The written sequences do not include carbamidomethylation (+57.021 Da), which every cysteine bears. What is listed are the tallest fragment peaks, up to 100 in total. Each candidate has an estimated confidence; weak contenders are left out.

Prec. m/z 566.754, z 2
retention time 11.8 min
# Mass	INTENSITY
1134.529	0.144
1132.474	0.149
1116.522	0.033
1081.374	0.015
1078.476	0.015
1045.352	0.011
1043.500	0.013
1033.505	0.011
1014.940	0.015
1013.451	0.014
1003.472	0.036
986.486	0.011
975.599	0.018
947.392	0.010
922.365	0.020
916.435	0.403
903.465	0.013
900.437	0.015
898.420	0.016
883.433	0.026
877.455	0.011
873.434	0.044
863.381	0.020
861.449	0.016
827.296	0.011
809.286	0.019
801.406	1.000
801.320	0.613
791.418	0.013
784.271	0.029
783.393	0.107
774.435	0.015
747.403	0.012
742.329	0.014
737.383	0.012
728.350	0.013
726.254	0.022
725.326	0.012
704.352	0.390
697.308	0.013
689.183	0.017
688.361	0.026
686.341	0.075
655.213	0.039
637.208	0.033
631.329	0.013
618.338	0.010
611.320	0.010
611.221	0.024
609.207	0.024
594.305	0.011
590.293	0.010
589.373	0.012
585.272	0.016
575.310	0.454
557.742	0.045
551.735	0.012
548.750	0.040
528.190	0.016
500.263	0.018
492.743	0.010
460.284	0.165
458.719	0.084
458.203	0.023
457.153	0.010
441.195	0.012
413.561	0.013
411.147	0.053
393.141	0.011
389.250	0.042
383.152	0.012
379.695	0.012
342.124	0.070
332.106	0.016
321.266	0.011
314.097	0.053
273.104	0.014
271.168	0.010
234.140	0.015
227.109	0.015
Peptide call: ESDPEDATIR (99%)
Chemical formula: C45H73N13O21
Explained intensity: 60%
Protein: BTB domain-containing protein (PDIGIT_LOCUS10310, A0A9W4UJ93)
Position in protein: 196-205
Protein's organism: Periconia digitata
Neutral mass: 1131.493 Da
Residues whose order the peaks leave open: T8-R10
Peak assignments: 389.250 [y3]; 460.284 [y4]; 575.310 [y5]; 704.352 [y6]; 801.406 [y7]; 916.435 [y8]; 458.719 [y8^2+]; 1003.472 [y9]; 332.106 [b3]; 686.341 [y6-H2O]; 783.393 [y7-H2O]; 898.420 [y8-H2O]; 314.097 [b3-H2O]; 411.147 [b4-H2O]; 655.213 [b6-H2O]; 726.254 [b7-H2O]; 827.296 [b8-H2O]; 457.153 [internal DPED]

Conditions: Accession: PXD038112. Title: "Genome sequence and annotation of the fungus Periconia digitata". The sample derives from Periconia digitata. For digestion, trypsin was used. Acquisition instrument: timsTOF Pro.